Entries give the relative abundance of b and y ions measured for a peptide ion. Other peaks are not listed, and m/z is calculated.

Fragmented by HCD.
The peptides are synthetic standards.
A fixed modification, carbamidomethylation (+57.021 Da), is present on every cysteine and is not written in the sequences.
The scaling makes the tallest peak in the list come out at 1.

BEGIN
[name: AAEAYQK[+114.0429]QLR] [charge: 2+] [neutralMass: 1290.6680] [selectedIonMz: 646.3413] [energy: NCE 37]
# m/z,abundance,Ion
143.081,0.65,b2
175.119,0.36,y1
272.124,0.53,b3
288.203,0.18,y2
343.161,0.20,b4
416.262,0.28,y3
475.264,0.09,y6(2+)
658.399,0.65,y4
786.458,0.84,y5
949.521,1.00,y6
1020.559,0.84,y7
1149.601,0.28,y8
END

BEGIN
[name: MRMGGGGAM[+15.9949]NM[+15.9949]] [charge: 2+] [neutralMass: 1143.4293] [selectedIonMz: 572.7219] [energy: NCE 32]
# m/z,abundance,Ion
166.053,0.78,y1
280.096,0.47,y2
288.149,0.17,b2
359.660,0.14,b8(2+)
419.189,0.08,b3
427.132,0.10,y3
433.177,0.14,b9(2+)
476.211,0.07,b4
533.232,0.08,b5
590.254,0.18,b6
647.275,0.33,b7
718.312,1.00,b8
865.348,0.54,b9
979.391,0.23,b10
END

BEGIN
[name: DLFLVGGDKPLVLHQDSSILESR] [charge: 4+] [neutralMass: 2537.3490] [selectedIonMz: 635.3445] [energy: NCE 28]
# m/z,abundance,Ion
175.119,0.04,y1
229.118,0.28,b2
252.642,0.02,y4(2+)
262.151,0.09,y2
376.187,0.20,b3
391.194,0.06,y3
489.271,0.09,b4
504.278,0.09,y4
531.958,0.02,y14(3+)
586.289,0.09,y10(2+)
588.339,0.09,b5
612.999,0.01,y16(3+)
617.362,0.04,y5
632.006,0.04,y17(3+)
642.831,0.04,y11(2+)
645.361,0.02,b6
651.013,0.49,y18(3+)
684.036,0.63,y19(3+)
692.365,0.04,y12(2+)
704.394,0.02,y6
716.728,0.01,b20(3+)
721.730,0.52,y20(3+)
770.753,1.00,y21(3+)
791.426,0.04,y7
797.433,0.11,y14(2+)
808.448,0.01,y22(3+)
861.481,0.04,y15(2+)
906.453,0.05,y8
947.505,0.02,y17(2+)
961.505,0.02,b18(2+)
976.016,0.10,y18(2+)
1025.550,0.09,y19(2+)
1034.511,0.05,y9
END

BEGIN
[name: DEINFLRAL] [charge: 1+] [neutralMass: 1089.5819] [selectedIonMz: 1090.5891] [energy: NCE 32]
# m/z,abundance,Ion
203.139,0.02,y2
245.077,0.16,b2
358.161,0.16,b3
359.240,0.08,y3
472.204,0.25,b4
472.324,0.07,y4
619.272,0.34,b5
619.393,0.08,y5
732.356,0.06,b6
733.436,0.07,y6
846.520,0.53,y7
888.457,0.34,b7
959.495,0.09,b8
975.562,1.00,y8
END

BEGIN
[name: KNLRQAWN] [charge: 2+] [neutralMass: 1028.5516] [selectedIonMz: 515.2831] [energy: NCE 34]
# m/z,abundance,Ion
133.061,0.74,y1
319.140,0.26,y2
356.217,0.17,b6(2+)
449.256,0.59,b7(2+)
512.330,0.12,b4
674.337,0.16,y5
711.426,0.40,b6
787.421,0.48,y6
897.505,0.31,b7
901.464,1.00,y7
END

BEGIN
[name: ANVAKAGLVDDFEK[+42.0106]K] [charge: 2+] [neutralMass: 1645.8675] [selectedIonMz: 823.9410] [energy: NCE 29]
# m/z,abundance,Ion
147.113,0.17,y1
186.087,0.65,b2
285.156,0.90,b3
317.218,0.62,y2
356.193,0.38,b4
446.261,0.13,y3
484.288,0.13,b5
555.325,0.42,b6
593.329,0.30,y4
612.346,0.08,b7
646.348,0.36,y11(2+)
681.867,0.31,y12(2+)
708.356,0.24,y5
725.430,0.08,b8
731.401,0.17,y13(2+)
750.888,0.02,b14(2+)
788.422,0.04,y14(2+)
823.383,0.82,y6
922.452,0.27,y7
939.526,0.09,b10
1035.536,0.14,y8
1054.553,0.12,b11
1092.557,0.81,y9
1163.594,1.00,y10
1201.621,0.05,b12
1291.689,0.33,y11
1330.664,0.11,b13
1362.726,0.22,y12
1461.795,0.02,y13
1500.769,0.06,b14
END

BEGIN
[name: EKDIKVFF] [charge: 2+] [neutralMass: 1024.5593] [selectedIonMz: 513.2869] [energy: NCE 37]
# m/z,abundance,Ion
166.086,1.00,y1
258.145,0.05,b2
313.155,0.32,y2
357.213,0.13,b6(2+)
373.172,0.11,b3
486.256,0.07,b4
540.318,0.18,y4
614.351,0.06,b5
653.402,0.07,y5
713.419,0.06,b6
768.429,0.08,y6
END